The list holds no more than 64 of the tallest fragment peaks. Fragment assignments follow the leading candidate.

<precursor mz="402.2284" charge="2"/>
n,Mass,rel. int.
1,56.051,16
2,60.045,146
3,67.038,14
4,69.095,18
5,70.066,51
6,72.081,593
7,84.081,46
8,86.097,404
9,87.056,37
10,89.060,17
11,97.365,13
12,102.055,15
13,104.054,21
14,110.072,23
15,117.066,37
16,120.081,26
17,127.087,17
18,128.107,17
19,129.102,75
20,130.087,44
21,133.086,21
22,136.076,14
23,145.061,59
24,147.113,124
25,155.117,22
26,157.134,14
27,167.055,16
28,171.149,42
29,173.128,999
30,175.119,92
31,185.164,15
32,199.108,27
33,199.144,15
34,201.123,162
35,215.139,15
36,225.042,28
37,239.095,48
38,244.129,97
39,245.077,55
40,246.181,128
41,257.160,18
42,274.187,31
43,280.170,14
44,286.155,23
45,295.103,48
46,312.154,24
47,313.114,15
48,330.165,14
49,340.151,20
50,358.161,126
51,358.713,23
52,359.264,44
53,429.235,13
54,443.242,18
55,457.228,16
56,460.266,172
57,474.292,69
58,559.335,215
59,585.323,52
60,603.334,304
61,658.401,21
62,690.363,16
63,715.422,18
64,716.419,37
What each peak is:
a1: 60.045
Imm-V: 72.081
Imm-K-NH3: 84.081
Imm-L/I: 86.097
Imm-E: 102.055
y1-H2O: 129.102
y1-NH3: 130.087
y1: 147.113
a2: 173.128
b2: 201.123
internal ED: 245.077
y2: 246.181
b3-H2O: 312.154
b3: 330.165
internal LED-H2O: 340.151
internal LED: 358.161
y6++: 358.713
y3: 359.264
internal EDIV: 457.228
y4: 474.292
y5-H2O: 585.323
y5: 603.334
y6: 716.419
Proposed peptide: SLEDIVK 99%
Modified residues: none
Chemical formula: C35H62N8O13
Calculated monoisotopic mass: 802.4436 Da
Precursor mass error: -1.7 ppm
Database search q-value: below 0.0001
From protein: Superoxide dismutase (Pden_0518, A1AZD6)
Location: 53-59

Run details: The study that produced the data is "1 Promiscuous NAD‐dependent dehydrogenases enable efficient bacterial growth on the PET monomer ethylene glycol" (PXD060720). Sample origin: Paracoccus denitrificans SD1. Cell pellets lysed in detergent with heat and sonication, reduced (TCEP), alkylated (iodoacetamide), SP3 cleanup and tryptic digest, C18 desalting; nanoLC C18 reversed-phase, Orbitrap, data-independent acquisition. The sample: material: cells. The proteins were cleaved with trypsin. Fragmentation: HCD; instrument: Orbitrap Exploris 480.